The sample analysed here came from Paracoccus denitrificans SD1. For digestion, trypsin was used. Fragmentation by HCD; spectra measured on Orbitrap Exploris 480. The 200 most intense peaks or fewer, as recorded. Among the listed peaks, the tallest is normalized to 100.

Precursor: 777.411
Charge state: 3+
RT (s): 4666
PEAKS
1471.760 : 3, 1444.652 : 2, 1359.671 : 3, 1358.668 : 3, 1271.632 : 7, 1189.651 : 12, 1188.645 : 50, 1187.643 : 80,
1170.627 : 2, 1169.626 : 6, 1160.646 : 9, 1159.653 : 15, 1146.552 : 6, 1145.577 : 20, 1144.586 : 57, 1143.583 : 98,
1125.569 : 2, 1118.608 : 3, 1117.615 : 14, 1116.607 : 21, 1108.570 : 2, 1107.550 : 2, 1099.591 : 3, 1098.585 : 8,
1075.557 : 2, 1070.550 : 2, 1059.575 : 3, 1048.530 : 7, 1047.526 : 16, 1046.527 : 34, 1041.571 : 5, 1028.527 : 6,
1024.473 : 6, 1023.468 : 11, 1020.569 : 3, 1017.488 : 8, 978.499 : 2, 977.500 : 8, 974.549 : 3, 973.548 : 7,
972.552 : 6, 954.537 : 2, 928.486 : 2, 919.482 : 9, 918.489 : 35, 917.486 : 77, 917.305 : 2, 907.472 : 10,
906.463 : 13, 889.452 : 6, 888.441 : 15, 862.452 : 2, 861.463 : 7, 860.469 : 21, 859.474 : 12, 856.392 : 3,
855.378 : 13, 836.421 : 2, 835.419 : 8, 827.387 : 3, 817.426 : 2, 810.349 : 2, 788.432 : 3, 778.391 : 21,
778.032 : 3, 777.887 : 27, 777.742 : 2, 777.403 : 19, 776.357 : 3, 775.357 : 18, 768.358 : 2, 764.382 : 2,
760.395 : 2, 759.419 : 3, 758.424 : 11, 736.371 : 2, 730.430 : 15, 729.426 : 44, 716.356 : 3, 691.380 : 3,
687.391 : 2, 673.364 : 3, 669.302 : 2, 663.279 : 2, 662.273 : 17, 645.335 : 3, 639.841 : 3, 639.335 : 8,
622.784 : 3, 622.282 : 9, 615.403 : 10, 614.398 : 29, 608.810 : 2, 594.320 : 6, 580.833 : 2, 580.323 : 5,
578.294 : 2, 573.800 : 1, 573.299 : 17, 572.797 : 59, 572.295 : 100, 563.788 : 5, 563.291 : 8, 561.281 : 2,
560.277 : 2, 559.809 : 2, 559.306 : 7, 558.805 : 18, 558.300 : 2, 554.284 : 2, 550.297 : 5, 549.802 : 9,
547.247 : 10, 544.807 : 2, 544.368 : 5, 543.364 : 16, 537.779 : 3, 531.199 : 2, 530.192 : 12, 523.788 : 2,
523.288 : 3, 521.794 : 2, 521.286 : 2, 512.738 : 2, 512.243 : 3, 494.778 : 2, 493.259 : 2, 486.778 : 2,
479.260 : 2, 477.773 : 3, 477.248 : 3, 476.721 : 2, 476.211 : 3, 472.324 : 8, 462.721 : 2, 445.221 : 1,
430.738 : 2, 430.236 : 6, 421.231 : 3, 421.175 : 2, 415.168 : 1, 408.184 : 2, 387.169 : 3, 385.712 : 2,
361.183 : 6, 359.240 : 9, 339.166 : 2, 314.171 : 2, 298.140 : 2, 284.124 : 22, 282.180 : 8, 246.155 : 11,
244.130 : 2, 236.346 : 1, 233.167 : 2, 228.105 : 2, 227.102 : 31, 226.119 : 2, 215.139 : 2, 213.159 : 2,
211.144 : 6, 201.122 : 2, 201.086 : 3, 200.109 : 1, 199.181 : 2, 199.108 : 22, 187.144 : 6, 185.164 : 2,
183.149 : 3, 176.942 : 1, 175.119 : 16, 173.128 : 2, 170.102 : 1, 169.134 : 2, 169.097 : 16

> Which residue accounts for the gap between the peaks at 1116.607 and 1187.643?
Delta = 71.036; match: alanine (A) (residue mass 71.037).

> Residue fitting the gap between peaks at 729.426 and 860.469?
The separation is 131.043, consistent with methionine (M) at residue mass 131.040.

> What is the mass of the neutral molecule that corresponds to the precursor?
The value is 2329.211 Da, the product of (m/z − 1.00728) and 3.

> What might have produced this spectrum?
APLPEHLTLSGAPEGMDAALIAR, probability 0.99

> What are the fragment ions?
[(169.097, "b2"), (170.102, "b2 iso1"), (173.128, "internal-LS-CO"), (175.119, "y1"), (183.149, "internal-PL-CO"), (187.144, "internal-LT-CO"), (199.108, "internal-PE-CO"), (200.109, "internal-PE-CO iso1"), (201.122, "internal-LS"), (211.144, "internal-PL"), (215.139, "internal-LT"), (226.119, "internal-GAP"), (227.102, "internal-PE"), (228.105, "internal-PE iso1"), (246.155, "y2"), (282.180, "b3"), (284.124, "internal-PEG"), (298.140, "internal-APE"), (314.171, "b6-H2O++"), (359.240, "y3"), (415.168, "internal-PEGM"), (421.231, "b8-H2O++"), (430.236, "b8++"), (430.738, "b8++ iso1"), (472.324, "y4"), (477.248, "internal-LPEH"), (477.773, "b9-H2O++"), (486.778, "b9++"), (521.286, "b10-H2O++"), (530.192, "internal-PEGMD"), (531.199, "internal-PEGMD iso1"), (543.364, "y5"), (544.368, "y5 iso1"), (549.802, "b11-H2O++"), (558.805, "b11++"), (559.306, "b11++ iso1"), (559.809, "b11++ iso2"), (563.291, "y11-H2O++"), (563.788, "y11-H2O++ iso1"), (572.295, "y11++"), (572.797, "y11++ iso1"), (573.299, "y11++ iso2"), (573.800, "y11++ iso3"), (578.294, "internal-PEHLT"), (594.320, "b12++"), (614.398, "y6"), (615.403, "y6 iso1"), (645.335, "b6"), (691.380, "internal-PEHLTL"), (729.426, "y7"), (730.430, "a7"), (758.424, "b7"), (859.474, "b8"), (860.469, "y8"), (917.486, "y9"), (918.489, "y9 iso1"), (954.537, "b9-H2O"), (972.552, "b9"), (973.548, "b9 iso1"), (974.549, "b9 iso2"), (977.500, "b20-H2O++"), (1028.527, "y10-H2O"), (1041.571, "b10-H2O"), (1046.527, "y10"), (1047.526, "y10 iso1"), (1048.530, "y10 iso2"), (1059.575, "b10"), (1098.585, "b11-H2O"), (1099.591, "b11-H2O iso1"), (1116.607, "b11"), (1117.615, "b11 iso1"), (1125.569, "y11-H2O"), (1143.583, "y11"), (1144.586, "y11 iso1"), (1159.653, "a12"), (1169.626, "b12-H2O"), (1170.627, "b12-H2O iso1"), (1187.643, "b12"), (1188.645, "b12 iso1"), (1189.651, "b12 iso2"), (1271.632, "y13"), (1358.668, "y14"), (1359.671, "y14 iso1"), (1471.760, "y15")]

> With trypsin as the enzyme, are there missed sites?
No.

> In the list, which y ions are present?
y1, y2, y3, y4, y5, y6, y7, y8, y9, y10, y11, y13, y14 and y15.

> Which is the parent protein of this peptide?
Transcription-repair-coupling factor (mfd, A1B8N3), residues 2 to 24.